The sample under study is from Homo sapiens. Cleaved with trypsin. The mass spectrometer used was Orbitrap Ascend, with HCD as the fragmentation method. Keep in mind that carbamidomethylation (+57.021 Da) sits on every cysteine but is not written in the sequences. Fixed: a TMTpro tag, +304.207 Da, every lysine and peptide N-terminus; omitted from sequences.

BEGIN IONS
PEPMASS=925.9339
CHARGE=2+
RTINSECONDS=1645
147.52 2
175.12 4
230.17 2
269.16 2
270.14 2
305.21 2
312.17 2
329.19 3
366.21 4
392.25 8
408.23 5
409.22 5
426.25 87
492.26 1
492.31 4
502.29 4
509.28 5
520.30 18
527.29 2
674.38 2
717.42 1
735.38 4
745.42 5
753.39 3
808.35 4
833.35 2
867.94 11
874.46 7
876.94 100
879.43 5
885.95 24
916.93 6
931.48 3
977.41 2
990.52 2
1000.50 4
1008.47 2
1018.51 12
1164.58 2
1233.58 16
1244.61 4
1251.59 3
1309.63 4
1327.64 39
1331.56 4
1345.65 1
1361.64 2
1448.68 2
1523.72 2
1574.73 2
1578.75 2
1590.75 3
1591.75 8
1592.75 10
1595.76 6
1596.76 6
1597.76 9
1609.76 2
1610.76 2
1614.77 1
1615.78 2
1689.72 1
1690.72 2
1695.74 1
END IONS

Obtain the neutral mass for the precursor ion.
1849.853 Da = 2 × (m/z − 1.00728).

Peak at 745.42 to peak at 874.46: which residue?
The gap amounts to 129.04; the matching residue is glutamate (E) at residue mass 129.04.

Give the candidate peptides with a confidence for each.
SQPGAEGSPET(ph)PPGR 99%

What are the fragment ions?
{"y1": 175.12, "y3": 329.19, "y4": 426.25, "y7": 833.35, "y9": 977.41, "y13": 1331.56, "b1": 392.25, "b2": 520.30, "b4": 674.38, "b5": 745.42, "b6": 874.46, "b7": 931.48, "b8": 1018.51, "b10": 1244.61, "y3-NH3": 312.17, "y4-H2O": 408.23, "y4-NH3": 409.22, "y5-H3PO4": 509.28, "y7-H3PO4": 735.38, "y9-H3PO4": 879.43, "y10-H3PO4": 1008.47, "y13-H3PO4": 1233.58, "y14-H3PO4": 1361.64, "b2-H2O": 502.29, "b8-H2O": 1000.50, "b11-H3PO4": 1327.64, "a2": 492.31, "a5": 717.42, "a8": 990.52, "precursor-H3PO4^2": 876.94, "precursor-H2O^2": 916.93, "intact tag": 305.21}

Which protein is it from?
Muscarinic acetylcholine receptor M1 (CHRM1, P11229), residues 244 to 258.

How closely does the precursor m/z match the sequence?
That is an error of 0.0 ppm, since the calculated m/z is 925.9339.

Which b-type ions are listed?
b1, b2, b4, b5, b6, b7, b8 and b10.

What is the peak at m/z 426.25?
m/z 426.25 = y4; the last 4 residues (PPGR), charge 1+.